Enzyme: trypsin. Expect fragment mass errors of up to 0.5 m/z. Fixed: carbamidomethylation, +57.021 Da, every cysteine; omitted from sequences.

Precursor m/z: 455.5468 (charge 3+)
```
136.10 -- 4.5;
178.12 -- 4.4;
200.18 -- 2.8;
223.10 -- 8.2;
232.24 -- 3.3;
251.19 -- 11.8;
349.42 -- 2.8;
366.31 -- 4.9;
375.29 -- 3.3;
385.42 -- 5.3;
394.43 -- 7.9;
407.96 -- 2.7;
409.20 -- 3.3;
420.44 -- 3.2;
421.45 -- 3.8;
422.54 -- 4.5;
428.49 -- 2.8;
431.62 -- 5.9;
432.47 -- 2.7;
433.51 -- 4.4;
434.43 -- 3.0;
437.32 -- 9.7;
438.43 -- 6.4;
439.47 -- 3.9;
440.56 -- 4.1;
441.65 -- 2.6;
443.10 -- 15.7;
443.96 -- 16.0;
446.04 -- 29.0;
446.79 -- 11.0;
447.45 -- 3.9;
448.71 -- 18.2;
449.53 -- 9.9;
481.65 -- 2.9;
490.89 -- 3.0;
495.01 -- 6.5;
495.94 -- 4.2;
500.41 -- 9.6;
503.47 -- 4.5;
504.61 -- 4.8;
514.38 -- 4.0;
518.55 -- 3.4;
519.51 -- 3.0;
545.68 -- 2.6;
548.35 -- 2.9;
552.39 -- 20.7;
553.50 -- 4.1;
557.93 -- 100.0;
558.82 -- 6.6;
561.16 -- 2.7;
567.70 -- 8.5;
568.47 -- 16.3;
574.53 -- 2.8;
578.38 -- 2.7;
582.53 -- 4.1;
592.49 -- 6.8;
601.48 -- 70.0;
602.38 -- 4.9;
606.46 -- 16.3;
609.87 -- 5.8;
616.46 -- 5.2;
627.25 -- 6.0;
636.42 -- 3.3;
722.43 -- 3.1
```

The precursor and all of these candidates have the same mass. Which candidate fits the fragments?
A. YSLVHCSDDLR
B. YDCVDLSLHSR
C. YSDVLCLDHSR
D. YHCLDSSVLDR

Which one? C, YSDVLCLDHSR. Ion matches (b and y): 5 for A, 4 for B, 11 for C and 5 for D.

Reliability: high, 99%
Fragment annotation: 514.38 = y4, 627.25 = y5, 500.41 = y8 2+, 557.93 = y9 2+, 601.48 = y10 2+, 251.19 = b2, 578.38 = b5, 552.39 = b9 2+, 223.10 = a2